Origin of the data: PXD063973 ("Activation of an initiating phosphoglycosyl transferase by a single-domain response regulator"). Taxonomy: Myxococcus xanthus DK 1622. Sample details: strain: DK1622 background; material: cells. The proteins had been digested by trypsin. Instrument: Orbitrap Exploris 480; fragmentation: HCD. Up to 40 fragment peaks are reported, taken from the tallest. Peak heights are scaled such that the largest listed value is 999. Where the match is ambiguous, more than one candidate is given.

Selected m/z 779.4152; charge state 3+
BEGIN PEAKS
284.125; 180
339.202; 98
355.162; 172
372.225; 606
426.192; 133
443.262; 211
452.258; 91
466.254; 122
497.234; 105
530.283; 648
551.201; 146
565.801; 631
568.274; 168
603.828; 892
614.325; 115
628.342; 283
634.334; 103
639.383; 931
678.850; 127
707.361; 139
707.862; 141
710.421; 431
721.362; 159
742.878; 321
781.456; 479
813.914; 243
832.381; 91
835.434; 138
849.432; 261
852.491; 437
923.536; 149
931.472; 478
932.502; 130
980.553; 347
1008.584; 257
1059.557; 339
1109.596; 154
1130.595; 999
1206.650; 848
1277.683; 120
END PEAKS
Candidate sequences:
1) KEPHAASPIQAPEGAAAAPVAPAGK	99%
Calculated monoisotopic mass: 2335.2284 Da
Backbone bonds with an ion: 14 of 24
Source protein: Lipoprotein (MXAN_5315, Q1D1K7)
Position in protein: 68-92
Species: Myxococcus xanthus
Measured neutral mass: 2335.224 Da
Order not fixed by the main ion series: K1-A6, P8-I9, P19-V20, P22-K25
Ion assignments:
m/z 284.125: internal PEG
m/z 339.202: internal PIQ
m/z 355.162: internal APEG
m/z 372.225: y_4
m/z 443.262: y_5
m/z 466.254: b_9^2
m/z 497.234: internal PEGAAA
m/z 530.283: b_10^2
m/z 565.801: b_11^2
m/z 603.828: y_14^2
m/z 614.325: b_12^2
m/z 634.334: b_6
m/z 639.383: y_7
m/z 678.850: b_13^2
m/z 707.361: b_14^2
m/z 707.862: b_14^2 iso1
m/z 710.421: y_8
m/z 721.362: b_7
m/z 742.878: b_15^2
m/z 781.456: y_9
m/z 813.914: b_17^2
m/z 849.432: b_18^2
m/z 852.491: y_10
m/z 923.536: y_11
m/z 980.553: y_12
m/z 1059.557: b_10
m/z 1109.596: y_13
m/z 1130.595: b_11
m/z 1206.650: y_14
m/z 1277.683: y_15